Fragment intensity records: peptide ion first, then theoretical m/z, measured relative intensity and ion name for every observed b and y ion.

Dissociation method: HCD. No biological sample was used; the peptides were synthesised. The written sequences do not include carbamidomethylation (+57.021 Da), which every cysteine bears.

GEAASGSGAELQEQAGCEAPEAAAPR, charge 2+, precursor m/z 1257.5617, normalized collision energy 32
175.119/9.0 <y1>;187.071/7.0 <b2>
258.108/21.0 <b3>;272.172/51.0 <y2>
329.146/6.0 <b4>;343.209/36.0 <y3>
414.246/21.0 <y4>;416.178/3.0 <b5>
473.199/3.0 <b6>;485.283/27.0 <y5>
560.231/7.0 <b7>;614.326/4.0 <y6>
617.253/4.0 <b8>;688.290/6.0 <b9>
711.378/100.0 <y7>;782.416/39.0 <y8>
817.332/9.0 <b10>;911.458/16.0 <y9>
930.416/8.0 <b11>;1058.475/5.0 <b12>
1071.489/13.0 <y10>;1093.493/1.0 <y22²⁺>
1128.510/51.0 <y11>;1187.517/4.0 <b13>
1199.547/40.0 <y12>;1315.576/2.0 <b14>
1327.606/25.0 <y13>;1386.613/2.0 <b15>
1456.649/27.0 <y14>;1584.707/19.0 <y15>
1697.791/13.0 <y16>;1826.834/7.0 <y17>
1897.871/2.0 <y18>;1954.892/4.0 <y19>

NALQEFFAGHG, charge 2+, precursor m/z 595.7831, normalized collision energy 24
186.087/69.0 <b2>;213.098/7.0 <y2>
270.120/17.0 <y3>;299.171/87.0 <b3>
341.157/19.0 <y4>;427.230/13.0 <b4>
446.701/13.0 <y8²⁺>;488.225/28.0 <y5>
503.243/40.0 <y9²⁺>;538.762/6.0 <y10²⁺>
556.273/12.0 <b5>;558.267/2.0 <b10²⁺>
635.294/40.0 <y6>;703.341/5.0 <b6>
764.336/76.0 <y7>;850.409/2.0 <b7>
892.395/100.0 <y8>;921.446/2.0 <b8>
1005.479/59.0 <y9>;1076.516/2.0 <y10>

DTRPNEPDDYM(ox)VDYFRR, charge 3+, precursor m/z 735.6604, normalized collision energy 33
175.119/36.5 <y1>;217.082/5.4 <b2>
239.648/2.7 <y3²⁺>;321.180/100.0 <y4²⁺>
331.220/2.7 <y2>;373.183/20.3 <b3>
378.693/6.8 <y5²⁺>;428.227/9.5 <y6²⁺>
463.204/4.1 <b8²⁺>;478.288/4.1 <y3>
520.718/4.1 <b9²⁺>;583.277/18.9 <y8²⁺>
584.279/9.5 <b5>;602.249/2.7 <b10²⁺>
640.790/9.5 <y9²⁺>;713.321/28.4 <b6>
746.830/9.5 <y11²⁺>;756.379/9.5 <y5>
810.374/12.2 <b7>;855.447/5.4 <y6>
916.899/9.5 <y14²⁺>;925.401/44.6 <b8>
1015.931/1.4 <b16²⁺>;1040.428/52.7 <b9>
1203.491/8.1 <b10>;1350.527/2.7 <b11>